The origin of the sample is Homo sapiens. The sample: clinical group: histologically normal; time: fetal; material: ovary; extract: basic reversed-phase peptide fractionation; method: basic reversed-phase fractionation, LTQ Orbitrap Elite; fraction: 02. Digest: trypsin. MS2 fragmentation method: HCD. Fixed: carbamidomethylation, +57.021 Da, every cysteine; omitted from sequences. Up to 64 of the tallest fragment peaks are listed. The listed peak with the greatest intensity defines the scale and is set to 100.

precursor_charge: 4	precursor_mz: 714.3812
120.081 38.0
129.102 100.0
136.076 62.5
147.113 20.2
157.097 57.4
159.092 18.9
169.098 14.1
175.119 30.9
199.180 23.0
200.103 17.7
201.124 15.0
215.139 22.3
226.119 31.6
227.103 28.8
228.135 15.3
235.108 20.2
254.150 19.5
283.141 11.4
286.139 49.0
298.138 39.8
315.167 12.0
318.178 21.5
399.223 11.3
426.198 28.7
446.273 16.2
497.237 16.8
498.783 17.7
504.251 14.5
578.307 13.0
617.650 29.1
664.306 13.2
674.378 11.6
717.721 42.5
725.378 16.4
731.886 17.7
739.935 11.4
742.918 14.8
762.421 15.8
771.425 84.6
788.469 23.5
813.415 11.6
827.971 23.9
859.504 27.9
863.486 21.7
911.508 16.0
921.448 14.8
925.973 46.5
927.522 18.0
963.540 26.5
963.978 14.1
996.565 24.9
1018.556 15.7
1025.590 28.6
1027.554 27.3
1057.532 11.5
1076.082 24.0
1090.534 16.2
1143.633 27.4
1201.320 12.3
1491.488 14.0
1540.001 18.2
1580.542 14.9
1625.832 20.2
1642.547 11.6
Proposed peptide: GVEITGFPEAQALGLEVFHAGTALKNGK - 0.99
Modifications: none
Calculated monoisotopic mass: 2853.5025 Da
Order taken from the database: G1-V2, T5-F7, E9-A10, L15-V17, G21-L24, N26-G27
Interpreted peaks: {"129.102": "a2", "771.425": "y15++", "157.097": "b2", "286.139": "b3", "717.721": "y21+++", "298.138": "internal PEA", "120.081": "immonium F", "227.103": "internal PE", "426.198": "internal PEAQ", "859.504": "y9", "1143.633": "y11", "1027.554": "y20++", "996.565": "y10", "1076.082": "y21++", "827.971": "y16++", "788.469": "y8", "215.139": "internal IT", "863.486": "y17++", "318.178": "y3", "147.113": "y1", "927.522": "y18++", "498.783": "y10++", "200.103": "internal AQ", "497.237": "internal PEAQA", "446.273": "y4", "762.421": "y15-H2O++", "1018.556": "y20-H2O++", "742.918": "y14++", "399.223": "b4"}